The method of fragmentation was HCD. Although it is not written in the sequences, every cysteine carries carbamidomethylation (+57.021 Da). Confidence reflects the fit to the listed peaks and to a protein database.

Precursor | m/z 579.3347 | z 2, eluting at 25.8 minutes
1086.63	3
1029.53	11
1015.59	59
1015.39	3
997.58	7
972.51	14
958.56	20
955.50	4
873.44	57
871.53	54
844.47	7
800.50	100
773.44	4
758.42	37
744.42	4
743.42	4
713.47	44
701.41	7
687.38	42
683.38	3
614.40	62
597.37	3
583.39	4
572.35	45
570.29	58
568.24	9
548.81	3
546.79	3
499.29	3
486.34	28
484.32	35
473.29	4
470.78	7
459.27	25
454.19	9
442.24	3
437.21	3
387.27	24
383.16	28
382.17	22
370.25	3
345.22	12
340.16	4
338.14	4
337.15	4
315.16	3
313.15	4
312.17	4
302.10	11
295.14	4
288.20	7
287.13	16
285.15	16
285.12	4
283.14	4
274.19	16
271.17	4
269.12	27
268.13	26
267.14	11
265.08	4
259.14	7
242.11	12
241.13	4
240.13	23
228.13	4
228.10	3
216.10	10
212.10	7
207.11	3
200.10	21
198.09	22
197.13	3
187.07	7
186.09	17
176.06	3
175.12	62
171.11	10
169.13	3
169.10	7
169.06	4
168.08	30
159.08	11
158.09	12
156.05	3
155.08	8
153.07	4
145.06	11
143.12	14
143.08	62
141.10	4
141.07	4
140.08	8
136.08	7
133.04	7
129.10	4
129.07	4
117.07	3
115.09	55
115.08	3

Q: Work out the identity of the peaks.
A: 175.12: y1 +R, 274.19: y2 +V, 387.27: y3 +L, 486.34: y4 +V, 614.40: y5 +Q, 713.47: y6 +V, 800.50: y7 +S, 871.53: y8 +A, 958.56: y9 +S, 1015.59: y10 +G, 143.08: b1 +[+43.0058]-V, 200.10: b2 +G, 287.13: b3 +S, 158.09: y1-NH3, 370.25: y3-NH3, 597.37: y5-NH3, 470.78: y9-H2O(2+), 997.58: y10-H2O, 499.29: y10-H2O(2+), 269.12: b3-H2O, 340.16: b4-H2O, 115.09: a1, 259.14: a3, 117.07: internal GS-CO, 141.07: internal SA-H2O, 145.06: internal GS, 159.08: internal SA, 198.09: internal GSA-H2O, 216.10: internal GSA, 228.13: internal VQ, 315.16: internal SVQ

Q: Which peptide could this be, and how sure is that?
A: [+43.0058]-VGSASVQVLVR (prob. 99%)

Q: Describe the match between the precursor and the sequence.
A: Using the theoretical m/z of 579.3355, one obtains an error of -1.4 ppm.

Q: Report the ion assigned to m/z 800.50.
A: m/z 800.50: y7, the last 7 residues (SVQVLVR), charge 1+.